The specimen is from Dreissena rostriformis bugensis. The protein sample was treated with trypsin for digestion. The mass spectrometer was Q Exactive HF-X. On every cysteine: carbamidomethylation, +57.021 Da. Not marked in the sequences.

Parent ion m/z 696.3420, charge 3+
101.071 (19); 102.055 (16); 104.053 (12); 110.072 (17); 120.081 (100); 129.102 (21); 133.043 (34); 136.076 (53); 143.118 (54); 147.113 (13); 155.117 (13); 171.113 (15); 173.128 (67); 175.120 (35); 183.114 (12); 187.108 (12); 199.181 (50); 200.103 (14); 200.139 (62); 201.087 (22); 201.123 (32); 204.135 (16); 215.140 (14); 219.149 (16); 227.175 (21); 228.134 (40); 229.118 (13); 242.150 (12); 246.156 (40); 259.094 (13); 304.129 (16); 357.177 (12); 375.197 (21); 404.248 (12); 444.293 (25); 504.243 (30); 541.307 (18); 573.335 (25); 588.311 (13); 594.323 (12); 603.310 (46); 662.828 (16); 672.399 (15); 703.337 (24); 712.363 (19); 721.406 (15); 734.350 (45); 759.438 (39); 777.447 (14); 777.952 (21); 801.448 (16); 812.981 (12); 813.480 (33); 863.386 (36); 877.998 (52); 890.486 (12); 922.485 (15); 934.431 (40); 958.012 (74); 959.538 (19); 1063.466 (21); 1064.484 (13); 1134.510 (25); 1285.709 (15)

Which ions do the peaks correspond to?
mz,ion
101.071,immonium Q
102.055,immonium E
104.053,immonium M
175.120,y(1)
200.139,a(2)
228.134,b(2)
246.156,y(2)
357.177,LNE internal
375.197,y(3)
504.243,y(4)
603.310,y(5)
712.363,b(6)
734.350,y(6)
863.386,y(7)
934.431,y(8)
1063.466,y(9)
1134.510,y(10)

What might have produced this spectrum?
{"NILNEQLQAEAEMVEEAR": "almost certain, 99%"}

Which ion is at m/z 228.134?
The peak at m/z 228.134 is the ion b(2), which here means the first 2 residues (NI), charge 1+.

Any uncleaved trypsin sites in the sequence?
No missed cleavages.